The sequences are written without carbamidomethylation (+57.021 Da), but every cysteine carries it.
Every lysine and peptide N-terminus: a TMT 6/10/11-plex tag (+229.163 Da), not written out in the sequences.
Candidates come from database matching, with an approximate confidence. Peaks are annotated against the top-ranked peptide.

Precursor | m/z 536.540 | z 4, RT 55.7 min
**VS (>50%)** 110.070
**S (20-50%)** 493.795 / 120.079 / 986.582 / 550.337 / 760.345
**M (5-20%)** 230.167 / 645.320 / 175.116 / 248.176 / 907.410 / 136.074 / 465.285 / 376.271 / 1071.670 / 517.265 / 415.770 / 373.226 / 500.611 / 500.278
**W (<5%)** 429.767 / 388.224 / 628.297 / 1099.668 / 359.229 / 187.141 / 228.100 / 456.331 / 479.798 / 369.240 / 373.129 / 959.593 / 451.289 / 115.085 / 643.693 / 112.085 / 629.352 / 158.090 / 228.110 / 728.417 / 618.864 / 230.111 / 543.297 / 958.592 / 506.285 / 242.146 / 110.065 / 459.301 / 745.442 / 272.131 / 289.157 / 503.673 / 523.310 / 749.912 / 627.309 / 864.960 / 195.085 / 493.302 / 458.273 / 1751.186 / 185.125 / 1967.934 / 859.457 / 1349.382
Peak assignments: H immonium (110.070), R-NH3 immonium (112.085), F immonium (120.079), Y immonium (136.074), y1-NH3 (158.090), y1 (175.116), internal IA (185.125), whole tag (230.167), internal IAG (242.146), y2-NH3 (272.131), y2 (289.157), internal DQE (373.129), b4 2+ (373.226), y3 (388.224), b5 2+ (429.767), b6 2+ (465.285), b7 2+ (493.795), b11 3+ (500.278), b11 3+ 13C (500.611), y4 (517.265), b8 2+ (550.337), b9 2+ (618.864), y5-H2O (627.309), y5-NH3 (628.297), b3-NH3 (629.352), y5 (645.320), b4-NH3 (728.417), b4 (745.442), b11 2+ (749.912), y6 (760.345), y7 (907.410), a7 (958.592), b7 (986.582), a8 (1071.670), b8 (1099.668)
Plausible peptides:
1. RPYVIAGLHFDQEVNR 99%
Modified residues: only the fixed ones; Calculated monoisotopic mass: 2142.1537 Da; Share of listed intensity explained: 82%; Residues the ladder does not order: R1-V4

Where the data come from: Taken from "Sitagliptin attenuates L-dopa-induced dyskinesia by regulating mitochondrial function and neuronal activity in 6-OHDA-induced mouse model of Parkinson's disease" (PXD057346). The sample is from Mus musculus. Conditions of this sample: run type: fraction series; material: striatum; mixed conditions: vehicle + L-dopa and sitagliptin + L-dopa; fraction: fraction 09. Protein digestion was performed with trypsin. Instrument = Orbitrap Exploris 240; fragmentation = HCD.